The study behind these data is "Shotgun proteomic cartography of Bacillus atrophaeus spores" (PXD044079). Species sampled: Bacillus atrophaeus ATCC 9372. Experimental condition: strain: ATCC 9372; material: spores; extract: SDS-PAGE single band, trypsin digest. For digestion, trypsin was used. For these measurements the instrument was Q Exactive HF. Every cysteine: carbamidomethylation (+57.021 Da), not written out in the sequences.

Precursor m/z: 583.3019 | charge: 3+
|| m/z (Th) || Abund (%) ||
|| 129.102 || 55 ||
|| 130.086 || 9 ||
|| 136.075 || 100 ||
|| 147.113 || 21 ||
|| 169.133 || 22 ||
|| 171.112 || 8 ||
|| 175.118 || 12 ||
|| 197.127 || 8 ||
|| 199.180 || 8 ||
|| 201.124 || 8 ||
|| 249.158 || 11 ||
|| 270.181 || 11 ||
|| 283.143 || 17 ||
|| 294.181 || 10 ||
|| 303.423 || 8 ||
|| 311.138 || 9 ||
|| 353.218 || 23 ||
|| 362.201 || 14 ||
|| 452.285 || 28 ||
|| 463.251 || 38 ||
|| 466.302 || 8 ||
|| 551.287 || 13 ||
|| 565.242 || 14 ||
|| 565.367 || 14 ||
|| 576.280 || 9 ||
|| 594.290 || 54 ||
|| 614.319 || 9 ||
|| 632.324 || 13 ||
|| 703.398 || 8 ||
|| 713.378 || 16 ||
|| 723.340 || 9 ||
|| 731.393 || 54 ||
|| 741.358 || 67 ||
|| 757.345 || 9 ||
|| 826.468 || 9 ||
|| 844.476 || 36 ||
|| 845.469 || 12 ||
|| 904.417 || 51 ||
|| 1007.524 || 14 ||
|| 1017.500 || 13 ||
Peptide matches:
1. KTDLSSVLYFMTGGTK | secure, 99%
PTMs: none
Chemical formula: C78H126N18O25S
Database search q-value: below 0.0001
Protein's organism: Bacillus atrophaeus
Order not fixed by the main ion series: K1-S6, G13-T15
Fragment assignments: 147.113 y1, 362.201 y4, 463.251 y5, 594.290 y6, 741.358 y7, 904.417 y8, 1017.500 y9, 632.324 b6, 731.393 b7, 844.476 b8, 1007.524 b9, 129.102 y1-H2O, 130.086 y1-NH3, 576.280 y6-H2O, 723.340 y7-H2O, 614.319 b6-H2O, 713.378 b7-H2O, 826.468 b8-H2O, 703.398 a7, 201.124 internal-LS, 283.143 internal-YF-CO, 311.138 internal-YF, 136.075 Imm-Y